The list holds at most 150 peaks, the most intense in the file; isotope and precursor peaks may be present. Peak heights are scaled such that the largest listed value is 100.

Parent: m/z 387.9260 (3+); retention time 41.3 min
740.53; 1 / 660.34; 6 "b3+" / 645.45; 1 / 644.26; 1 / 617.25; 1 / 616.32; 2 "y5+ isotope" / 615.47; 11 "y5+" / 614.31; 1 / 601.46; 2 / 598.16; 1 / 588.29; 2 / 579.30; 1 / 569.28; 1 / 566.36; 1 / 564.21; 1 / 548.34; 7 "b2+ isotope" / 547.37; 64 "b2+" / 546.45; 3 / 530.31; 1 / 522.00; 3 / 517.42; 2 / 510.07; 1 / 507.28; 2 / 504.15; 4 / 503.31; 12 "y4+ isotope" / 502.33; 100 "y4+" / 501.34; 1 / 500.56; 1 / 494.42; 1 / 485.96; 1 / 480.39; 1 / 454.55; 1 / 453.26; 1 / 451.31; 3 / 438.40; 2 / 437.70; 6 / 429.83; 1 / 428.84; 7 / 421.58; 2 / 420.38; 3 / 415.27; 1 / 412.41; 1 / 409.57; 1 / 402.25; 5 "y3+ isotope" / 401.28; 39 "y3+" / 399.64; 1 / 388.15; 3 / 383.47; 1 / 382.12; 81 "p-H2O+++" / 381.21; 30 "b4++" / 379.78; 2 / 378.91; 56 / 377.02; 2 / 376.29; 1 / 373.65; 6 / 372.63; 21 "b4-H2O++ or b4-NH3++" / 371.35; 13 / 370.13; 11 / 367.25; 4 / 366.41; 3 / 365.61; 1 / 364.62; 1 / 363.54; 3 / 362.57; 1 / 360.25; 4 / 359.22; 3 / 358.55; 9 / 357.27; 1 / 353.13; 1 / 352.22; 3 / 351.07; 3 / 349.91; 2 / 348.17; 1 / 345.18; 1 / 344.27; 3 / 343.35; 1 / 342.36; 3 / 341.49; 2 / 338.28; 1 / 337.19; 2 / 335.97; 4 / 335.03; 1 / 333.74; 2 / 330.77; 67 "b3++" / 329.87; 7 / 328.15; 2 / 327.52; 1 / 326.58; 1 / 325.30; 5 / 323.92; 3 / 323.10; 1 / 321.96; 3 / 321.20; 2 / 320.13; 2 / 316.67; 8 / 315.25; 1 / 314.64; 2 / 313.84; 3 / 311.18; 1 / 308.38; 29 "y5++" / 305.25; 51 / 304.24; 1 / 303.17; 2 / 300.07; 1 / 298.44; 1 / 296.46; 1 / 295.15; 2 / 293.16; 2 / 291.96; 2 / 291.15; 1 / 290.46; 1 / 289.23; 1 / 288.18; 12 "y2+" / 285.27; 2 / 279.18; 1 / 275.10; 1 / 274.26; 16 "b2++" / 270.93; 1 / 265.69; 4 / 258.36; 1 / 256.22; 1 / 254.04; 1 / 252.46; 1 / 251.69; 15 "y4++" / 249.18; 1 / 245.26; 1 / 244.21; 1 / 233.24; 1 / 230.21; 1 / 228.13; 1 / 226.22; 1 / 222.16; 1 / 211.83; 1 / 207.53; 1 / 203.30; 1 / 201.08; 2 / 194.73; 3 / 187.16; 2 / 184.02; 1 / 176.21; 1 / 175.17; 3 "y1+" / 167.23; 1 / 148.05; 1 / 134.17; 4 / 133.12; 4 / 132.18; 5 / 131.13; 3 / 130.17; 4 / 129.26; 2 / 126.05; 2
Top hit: K[+304.2071]NITLIR
Confidence: moderate, 65%
Measured neutral mass: 1160.756 Da

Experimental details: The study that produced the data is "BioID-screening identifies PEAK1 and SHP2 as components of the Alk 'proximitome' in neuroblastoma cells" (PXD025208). Sample species: Homo sapiens. The proteins underwent trypsin digestion. Instrument = Orbitrap Fusion Lumos; fragmentation = CID. Fragment masses are of low resolution, good to about 0.5 m/z.